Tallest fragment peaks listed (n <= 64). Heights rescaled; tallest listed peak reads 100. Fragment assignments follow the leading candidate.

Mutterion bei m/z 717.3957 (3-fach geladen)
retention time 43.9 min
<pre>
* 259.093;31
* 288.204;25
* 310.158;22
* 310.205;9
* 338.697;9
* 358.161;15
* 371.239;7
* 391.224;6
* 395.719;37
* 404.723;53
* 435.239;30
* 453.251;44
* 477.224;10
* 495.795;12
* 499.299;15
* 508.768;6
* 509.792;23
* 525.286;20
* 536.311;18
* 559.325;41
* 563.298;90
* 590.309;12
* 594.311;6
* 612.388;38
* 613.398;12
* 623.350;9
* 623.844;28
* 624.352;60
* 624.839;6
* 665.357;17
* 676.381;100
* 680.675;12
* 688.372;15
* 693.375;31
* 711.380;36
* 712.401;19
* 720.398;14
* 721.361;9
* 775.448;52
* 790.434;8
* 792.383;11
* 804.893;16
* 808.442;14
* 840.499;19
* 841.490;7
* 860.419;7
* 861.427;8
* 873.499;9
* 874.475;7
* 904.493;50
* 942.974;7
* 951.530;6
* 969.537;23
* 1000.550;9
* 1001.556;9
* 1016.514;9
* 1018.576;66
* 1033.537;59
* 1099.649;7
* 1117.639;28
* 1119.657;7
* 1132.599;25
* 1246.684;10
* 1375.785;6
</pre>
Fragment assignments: none made
Candidates, best first: unassigned

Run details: The analysed material came from Myxococcus xanthus. Experimental condition: material: cells; treatment: biotin 100 µM and cephalexin 35 µg/ml; time: 4 h; medium: 1% CTT liquid medium; extract: streptavidin enrichment of biotinylated proteins, on-bead tryptic digest. Digestion of the proteins employed trypsin. Mass spectrometer: Orbitrap Exploris 480. Fragmentation method: HCD.